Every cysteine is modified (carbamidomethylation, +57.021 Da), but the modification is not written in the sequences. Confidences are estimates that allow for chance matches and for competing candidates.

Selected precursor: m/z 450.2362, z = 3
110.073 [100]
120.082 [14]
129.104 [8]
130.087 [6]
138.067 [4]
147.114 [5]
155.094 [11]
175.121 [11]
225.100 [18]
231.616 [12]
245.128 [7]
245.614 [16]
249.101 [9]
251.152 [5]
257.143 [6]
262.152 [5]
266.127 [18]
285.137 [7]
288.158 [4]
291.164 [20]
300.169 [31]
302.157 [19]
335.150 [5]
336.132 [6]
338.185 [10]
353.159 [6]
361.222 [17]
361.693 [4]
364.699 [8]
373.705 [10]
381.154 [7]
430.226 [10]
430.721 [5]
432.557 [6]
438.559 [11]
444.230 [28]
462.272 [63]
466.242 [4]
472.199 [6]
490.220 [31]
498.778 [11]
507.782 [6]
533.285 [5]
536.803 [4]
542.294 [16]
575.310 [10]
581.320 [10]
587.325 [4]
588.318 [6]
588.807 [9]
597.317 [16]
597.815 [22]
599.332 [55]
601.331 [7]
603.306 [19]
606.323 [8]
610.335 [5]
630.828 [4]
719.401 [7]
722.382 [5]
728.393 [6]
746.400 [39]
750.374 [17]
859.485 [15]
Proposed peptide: HQSHLFHTVSR [0.99]
Modifications: none | Chemical formula: C59H89N21O16 | Calculated mass: 1347.6796 Da | Cleavages seen: 10 of 10 | Neutral mass: 1347.687 Da | Order not shown by the fragments: none
Peak labels: 110.073 is Imm-H; 120.082 is Imm-F; 175.121 is y1; 225.100 is int SH; 245.128 is y2-NH3; 245.614 is b4 2+; 249.101 is b2-NH3; 251.152 is int HL; 257.143 is int FH-CO; 262.152 is y2; 266.127 is b2; 285.137 is int FH; 288.158 is int TVS; 291.164 is y5-H2O 2+; 300.169 is y5 2+; 302.157 is b5 2+; 335.150 is b3-H2O; 336.132 is b3-NH3; 338.185 is int SHL; 353.159 is b3; 361.222 is y3; 364.699 is y6-H2O 2+; 373.705 is y6 2+; 444.230 is precursor-H2O 3+; 462.272 is y4; 466.242 is int QSHL; 490.220 is b4; 498.778 is y8 2+; 533.285 is y9-H2O 2+; 542.294 is y9 2+; 575.310 is a5; 581.320 is y5-H2O; 597.317 is y10-H2O 2+; 597.815 is y10-NH3 2+; 599.332 is y5; 603.306 is b5; 606.323 is y10 2+; 722.382 is a6; 728.393 is y6-H2O; 746.400 is y6; 750.374 is b6; 859.485 is y7

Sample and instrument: Sample from Homo sapiens. Fragmentation by HCD.